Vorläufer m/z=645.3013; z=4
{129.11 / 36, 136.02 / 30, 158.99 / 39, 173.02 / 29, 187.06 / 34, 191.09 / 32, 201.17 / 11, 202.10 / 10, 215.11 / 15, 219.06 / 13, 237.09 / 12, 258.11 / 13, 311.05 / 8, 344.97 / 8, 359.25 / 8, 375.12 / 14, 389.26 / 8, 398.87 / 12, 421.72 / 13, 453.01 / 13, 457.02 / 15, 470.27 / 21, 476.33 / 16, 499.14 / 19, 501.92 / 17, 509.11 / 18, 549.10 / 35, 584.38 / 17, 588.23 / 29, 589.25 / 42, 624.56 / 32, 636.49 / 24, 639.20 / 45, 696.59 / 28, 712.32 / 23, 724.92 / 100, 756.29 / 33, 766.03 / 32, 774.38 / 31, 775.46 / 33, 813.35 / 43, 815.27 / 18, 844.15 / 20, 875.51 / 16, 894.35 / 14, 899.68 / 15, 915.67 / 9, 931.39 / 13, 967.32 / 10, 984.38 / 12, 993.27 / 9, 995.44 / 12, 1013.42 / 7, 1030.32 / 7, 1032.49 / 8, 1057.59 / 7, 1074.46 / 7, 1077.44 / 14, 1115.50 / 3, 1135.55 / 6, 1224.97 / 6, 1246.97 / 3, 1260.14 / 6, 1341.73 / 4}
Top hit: QEEEEETERAVAEEEAMLAKEK - 90%
Molecular formula: C105H172N28O45S | Precursor mass error: +0.3 ppm | Explained intensity: 25% | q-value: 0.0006 | Protein match: Histone-lysine N-methyltransferase 2B (Kmt2b, O08550) | Position in protein: 387-408 | Protein's organism: Mus musculus | Precursor neutral mass: 2577.176 Da | Residues the ladder does not order: Q1-E2, E6-T7, E8-V11, E14-M17, L18-K22
Interpreted peaks: 588.23 = y5, 589.25 = y10²⁺, 624.56 = y11²⁺, 967.32 = y17²⁺, 1032.49 = y18²⁺, 258.11 = b2, 875.51 = b7, 766.03 = b13²⁺, 129.11 = y1-H2O, 1030.32 = y9-H2O, 499.14 = b4-NH3, 756.29 = b6-H2O, 359.25 = a3, 774.38 = b6 or y20³⁺

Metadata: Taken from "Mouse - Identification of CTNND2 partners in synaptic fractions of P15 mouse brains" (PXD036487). The sample comes from Mus musculus. The study seeks binding partners of the synaptic protein CTNND2 (delta-catenin) in developing synapses. Synaptic membrane fractions from postnatal day 15 mouse brains were immunoprecipitated with an anti-CTNND2 antibody or control rabbit IgG, and the bound proteins were identified by LC-MS/MS. Sample conditions: strain: Swiss; material: brain synaptic membrane fraction; time: postnatal day 15. Proteins were cut into peptides with trypsin. MS2 spectra: HCD, acquired on Orbitrap Fusion. Fragment tolerance: 0.5 m/z.